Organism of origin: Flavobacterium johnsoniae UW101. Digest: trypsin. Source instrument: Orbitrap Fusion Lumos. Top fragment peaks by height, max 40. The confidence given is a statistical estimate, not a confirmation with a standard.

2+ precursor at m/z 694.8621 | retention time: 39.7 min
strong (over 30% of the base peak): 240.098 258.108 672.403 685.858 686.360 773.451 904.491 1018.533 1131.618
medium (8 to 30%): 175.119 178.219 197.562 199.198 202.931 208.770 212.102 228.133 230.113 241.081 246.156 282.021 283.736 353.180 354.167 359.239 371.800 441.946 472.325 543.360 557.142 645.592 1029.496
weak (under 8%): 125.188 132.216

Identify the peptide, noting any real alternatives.
QEINMTEALIAR
Conf.: secure, 99%
Alternatives: n/a

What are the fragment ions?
{"y9": 1018.533, "y7": 773.451, "y10": 1131.618, "precursor-H2O^2 M+1": 686.360, "y6": 672.403, "precursor-H2O^2": 685.858, "y8": 904.491, "b2": 258.108, "b2-H2O": 240.098, "y5": 543.360, "a2": 230.113, "internal IN": 228.133, "y3": 359.239, "y2": 246.156, "b3-NH3": 354.167, "b2-NH3": 241.081, "b3-H2O": 353.180, "y4": 472.325, "y1": 175.119}

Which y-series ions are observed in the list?
y1, y2, y3, y4, y5, y6, y7, y8, y9 and y10.

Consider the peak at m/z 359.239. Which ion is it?
m/z 359.239: y3, the last 3 residues (IAR), charge 1+.

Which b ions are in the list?
b2.

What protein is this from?
NADH dehydrogenase subunit E (nuoE, A5FKI6), residues 8 to 19.